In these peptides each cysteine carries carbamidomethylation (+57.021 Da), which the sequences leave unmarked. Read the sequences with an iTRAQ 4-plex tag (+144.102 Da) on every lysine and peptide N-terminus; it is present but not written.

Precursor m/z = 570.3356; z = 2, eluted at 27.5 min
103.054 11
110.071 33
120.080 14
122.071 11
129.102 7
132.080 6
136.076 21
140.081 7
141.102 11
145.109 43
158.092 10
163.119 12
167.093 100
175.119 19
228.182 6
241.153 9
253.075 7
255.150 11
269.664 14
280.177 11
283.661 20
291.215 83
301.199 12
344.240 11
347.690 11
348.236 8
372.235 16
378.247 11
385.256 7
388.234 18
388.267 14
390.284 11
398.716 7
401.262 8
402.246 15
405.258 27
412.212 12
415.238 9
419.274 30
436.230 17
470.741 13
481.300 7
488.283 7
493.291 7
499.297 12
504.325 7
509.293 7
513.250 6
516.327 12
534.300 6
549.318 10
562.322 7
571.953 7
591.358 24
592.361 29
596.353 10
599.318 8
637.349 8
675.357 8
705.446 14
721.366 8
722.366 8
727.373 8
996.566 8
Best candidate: YQISVNK [0.98]
Modifications: only the fixed ones
Elemental formula: C46[13C]6H86N12[15N]2O14
Intensity explained: 27%
Bonds covered: 5 of 6
Protein: Fibrinogen beta chain (FGB, P02675)
Residues: 368-374
Precursor neutral mass: 1138.657 Da
Residues whose order the peaks leave open: Y1-Q2
Interpreted peaks: 136.076: imm. Y; 145.109: whole tag; 280.177: a1; 291.215: y1; 388.234: y2-NH3; 405.258: y2; 436.230: b2; 504.325: y3; 549.318: b3; 591.358: y4

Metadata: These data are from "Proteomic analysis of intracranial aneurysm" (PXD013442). Species sampled: Homo sapiens. Conditions of this sample: material: brain vessel tissue; groups in itraq mix: control and three intracranial aneurysm subgroups (pooled). The proteins had been digested by trypsin. Mass spectrometer LTQ Orbitrap, fragmentation HCD.